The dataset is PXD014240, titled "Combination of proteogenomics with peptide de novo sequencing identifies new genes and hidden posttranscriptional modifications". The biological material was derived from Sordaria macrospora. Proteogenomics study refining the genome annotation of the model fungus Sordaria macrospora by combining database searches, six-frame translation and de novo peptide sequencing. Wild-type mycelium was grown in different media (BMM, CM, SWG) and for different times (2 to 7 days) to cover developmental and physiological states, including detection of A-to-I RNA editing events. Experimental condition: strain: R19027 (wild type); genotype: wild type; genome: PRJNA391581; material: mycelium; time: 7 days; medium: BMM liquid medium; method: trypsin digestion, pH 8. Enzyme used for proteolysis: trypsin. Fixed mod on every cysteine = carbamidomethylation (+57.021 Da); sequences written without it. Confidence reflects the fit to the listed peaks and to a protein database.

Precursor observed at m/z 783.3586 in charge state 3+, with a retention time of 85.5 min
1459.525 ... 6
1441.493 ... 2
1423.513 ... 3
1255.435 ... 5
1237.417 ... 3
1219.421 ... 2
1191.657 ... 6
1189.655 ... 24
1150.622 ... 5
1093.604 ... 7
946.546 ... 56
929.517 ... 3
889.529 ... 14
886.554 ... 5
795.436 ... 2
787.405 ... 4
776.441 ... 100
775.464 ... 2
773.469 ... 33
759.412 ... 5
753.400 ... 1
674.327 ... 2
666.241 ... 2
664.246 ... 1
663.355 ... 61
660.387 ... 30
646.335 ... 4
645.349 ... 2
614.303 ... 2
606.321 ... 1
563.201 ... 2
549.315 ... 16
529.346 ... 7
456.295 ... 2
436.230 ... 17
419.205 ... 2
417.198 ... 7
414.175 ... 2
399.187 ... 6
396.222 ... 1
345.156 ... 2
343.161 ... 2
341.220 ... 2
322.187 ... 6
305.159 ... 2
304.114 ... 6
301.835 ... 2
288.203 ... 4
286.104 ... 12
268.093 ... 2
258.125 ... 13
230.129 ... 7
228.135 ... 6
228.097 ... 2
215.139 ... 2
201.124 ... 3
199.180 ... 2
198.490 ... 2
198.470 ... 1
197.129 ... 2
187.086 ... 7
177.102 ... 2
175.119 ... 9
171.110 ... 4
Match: AWSSCTTSSDDGFGILNINFR
Reliability: 99%
PTMs: only the fixed ones; Calculated mass: 2347.0539 Da; Cleavages seen: 12 of 20; Source protein: Secreted protein (SMACR_01440, A0A8S8ZQL5); Order taken from the database: A1-W2, S4-D11
Fragment matches:
1459.525 ... 6 = b14+
1441.493 ... 2 = ?
1423.513 ... 3 = ?
1255.435 ... 5 = b12+
1237.417 ... 3 = ?
1219.421 ... 2 = ?
1191.657 ... 6 = ?
1189.655 ... 24 = ?
1150.622 ... 5 = y10+
1093.604 ... 7 = y9+
946.546 ... 56 = y8+
929.517 ... 3 = y8-NH3+
889.529 ... 14 = y7+
886.554 ... 5 = ?
795.436 ... 2 = ?
787.405 ... 4 = ?
776.441 ... 100 = y6+
775.464 ... 2 = ?
773.469 ... 33 = ?
759.412 ... 5 = y6-NH3+
753.400 ... 1 = ?
674.327 ... 2 = ?
666.241 ... 2 = ?
664.246 ... 1 = ?
663.355 ... 61 = y5+
660.387 ... 30 = ?
646.335 ... 4 = y5-NH3+
645.349 ... 2 = ?
614.303 ... 2 = ?
606.321 ... 1 = ?
563.201 ... 2 = ?
549.315 ... 16 = y4+
529.346 ... 7 = ?
456.295 ... 2 = ?
436.230 ... 17 = y3+
419.205 ... 2 = y3-NH3+
417.198 ... 7 = ?
414.175 ... 2 = b4-H2O+
399.187 ... 6 = ?
396.222 ... 1 = ?
345.156 ... 2 = b3+
343.161 ... 2 = ?
341.220 ... 2 = int. ILN
322.187 ... 6 = y2+
305.159 ... 2 = y2-NH3+
304.114 ... 6 = ?
301.835 ... 2 = ?
288.203 ... 4 = ?
286.104 ... 12 = ?
268.093 ... 2 = ?
258.125 ... 13 = b2+
230.129 ... 7 = a2+
228.135 ... 6 = int. LN
228.097 ... 2 = ?
215.139 ... 2 = ?
201.124 ... 3 = ?
199.180 ... 2 = ?
198.490 ... 2 = ?
198.470 ... 1 = ?
197.129 ... 2 = ?
187.086 ... 7 = ?
177.102 ... 2 = ?
175.119 ... 9 = y1+
171.110 ... 4 = ?